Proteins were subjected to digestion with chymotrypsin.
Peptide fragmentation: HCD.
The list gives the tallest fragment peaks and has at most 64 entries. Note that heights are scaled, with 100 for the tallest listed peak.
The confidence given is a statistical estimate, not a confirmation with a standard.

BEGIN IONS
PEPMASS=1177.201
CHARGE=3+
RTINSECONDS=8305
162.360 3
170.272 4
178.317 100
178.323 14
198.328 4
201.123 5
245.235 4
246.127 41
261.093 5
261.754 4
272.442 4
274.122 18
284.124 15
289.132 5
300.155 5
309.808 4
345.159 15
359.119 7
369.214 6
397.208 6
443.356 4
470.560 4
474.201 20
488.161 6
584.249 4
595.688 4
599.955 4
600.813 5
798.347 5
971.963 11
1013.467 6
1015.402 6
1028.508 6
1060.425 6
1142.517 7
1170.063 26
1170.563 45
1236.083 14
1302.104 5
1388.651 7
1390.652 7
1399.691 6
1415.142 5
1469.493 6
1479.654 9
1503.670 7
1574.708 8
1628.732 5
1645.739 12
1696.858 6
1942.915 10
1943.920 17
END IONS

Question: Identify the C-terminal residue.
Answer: Y (tyrosine).

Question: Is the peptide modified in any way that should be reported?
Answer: Yes. Modification list: carbamidomethylation on C1 and carbamidomethylation on C28.

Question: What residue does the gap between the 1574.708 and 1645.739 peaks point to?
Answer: Taking the difference yields 71.031, in agreement with alanine (A), residue mass 71.037.

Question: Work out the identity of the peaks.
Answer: {"584.249": "y4", "798.347": "y6", "1013.467": "y8", "1142.517": "y9", "1388.651": "y11", "1503.670": "y12", "1574.708": "y13", "1645.739": "y14", "1942.915": "y17", "971.963": "y17++", "1028.508": "y18++", "1170.063": "y21++", "1628.732": "y29++", "274.122": "b2", "345.159": "b3", "474.201": "b4", "1060.425": "b9", "1415.142": "b26-H2O++", "246.127": "a2", "284.124": "int PAD", "300.155": "int AEV", "359.119": "int END", "369.214": "int PSLA", "397.208": "int PADL", "488.161": "int ENDE", "1170.563": "y21++ iso1", "1943.920": "y17 iso1"}

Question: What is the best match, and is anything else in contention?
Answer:
#1 C[Carbamidomethyl]IAEVENDEMPADLPSLAADFVESKDVC[Carbamidomethyl]KNY | secure

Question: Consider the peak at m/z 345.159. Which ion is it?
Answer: The m/z 345.159 peak is b3, meaning the first 3 residues (CIA), charge 1+.